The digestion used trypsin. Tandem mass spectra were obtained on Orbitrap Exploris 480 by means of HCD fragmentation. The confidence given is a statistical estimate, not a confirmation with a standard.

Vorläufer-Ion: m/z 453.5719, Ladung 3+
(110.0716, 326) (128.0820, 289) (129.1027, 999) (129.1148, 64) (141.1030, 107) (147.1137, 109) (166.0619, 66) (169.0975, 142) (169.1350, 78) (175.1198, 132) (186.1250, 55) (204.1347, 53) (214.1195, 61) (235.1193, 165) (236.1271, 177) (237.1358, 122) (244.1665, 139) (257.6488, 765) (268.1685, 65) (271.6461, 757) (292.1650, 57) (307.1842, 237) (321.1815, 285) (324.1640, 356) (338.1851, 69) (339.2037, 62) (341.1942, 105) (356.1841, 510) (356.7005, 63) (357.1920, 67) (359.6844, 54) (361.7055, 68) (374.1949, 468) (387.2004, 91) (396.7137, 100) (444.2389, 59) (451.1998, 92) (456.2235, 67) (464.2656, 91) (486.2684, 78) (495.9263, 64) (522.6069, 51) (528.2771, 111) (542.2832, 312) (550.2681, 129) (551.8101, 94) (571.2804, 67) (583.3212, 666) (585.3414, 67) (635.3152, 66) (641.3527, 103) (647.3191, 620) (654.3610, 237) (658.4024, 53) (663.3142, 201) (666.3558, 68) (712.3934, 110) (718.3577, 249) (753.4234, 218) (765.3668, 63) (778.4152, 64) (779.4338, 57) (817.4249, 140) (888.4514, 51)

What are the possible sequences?
HVHPAVAPVM[+15.9949]ER
Posterior probability: 99%
Could also be: none

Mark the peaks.
110.0716 = imm. H, 129.1148 = imm. R, 141.1030 = int PA-CO, 169.0975 = int PA, 175.1198 = y1, 235.1193 = int HP, 236.1271 = b4(2+), 237.1358 = b2, 268.1685 = int PAV, 271.6461 = b5(2+), 292.1650 = y5-CH4SO(2+), 321.1815 = b6(2+), 324.1640 = y5(2+), 339.2037 = int PAVA, 356.1841 = b3-H2O, 356.7005 = b7(2+), 359.6844 = y6(2+), 374.1949 = b3, 387.2004 = y3-CH4SO, 451.1998 = y3, 486.2684 = y4-CH4SO, 528.2771 = b10(2+), 542.2832 = b5, 550.2681 = y4, 583.3212 = y5-CH4SO, 641.3527 = b6, 647.3191 = y5, 654.3610 = y6-CH4SO, 712.3934 = b7, 718.3577 = y6, 753.4234 = y7-CH4SO, 817.4249 = y7, 888.4514 = y8